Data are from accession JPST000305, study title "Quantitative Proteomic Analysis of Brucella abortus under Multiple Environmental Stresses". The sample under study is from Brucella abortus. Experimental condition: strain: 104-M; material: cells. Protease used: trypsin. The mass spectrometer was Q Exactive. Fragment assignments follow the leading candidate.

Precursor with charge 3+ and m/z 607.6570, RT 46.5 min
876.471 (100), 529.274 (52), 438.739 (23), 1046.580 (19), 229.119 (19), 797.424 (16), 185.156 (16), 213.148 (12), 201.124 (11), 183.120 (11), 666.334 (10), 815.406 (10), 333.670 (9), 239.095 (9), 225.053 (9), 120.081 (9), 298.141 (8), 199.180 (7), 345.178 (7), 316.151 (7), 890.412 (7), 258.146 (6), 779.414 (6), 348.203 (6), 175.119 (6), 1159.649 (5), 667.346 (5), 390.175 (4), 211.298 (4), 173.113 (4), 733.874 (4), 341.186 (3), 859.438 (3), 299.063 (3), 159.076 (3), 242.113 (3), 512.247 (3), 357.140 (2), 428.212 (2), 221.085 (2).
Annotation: 175.119 = y1+ +R | 529.274 = y5+ | 666.334 = y6+ +H | 333.670 = y6++ | 779.414 = y7+ +L | 876.471 = y8+ +P | 438.739 = y8++ | 1046.580 = y10+ +GI | 229.119 = b2+ +LD | 316.151 = b3+ +S | 512.247 = y5-NH3+ | 859.438 = y8-NH3+ | 298.141 = b3-H2O+ | 201.124 = a2+ | 159.076 = int SA | 258.146 = int SLG | 345.178 = int SSLG | 348.203 = int PLH
Putative peptide: LDSATSSLGIPLHPGAER [0.99]
Precursor error: +3.5 ppm
Backbone bonds with an ion: 8 of 17
Protein's organism: Brucella abortus
Neutral mass: 1819.949 Da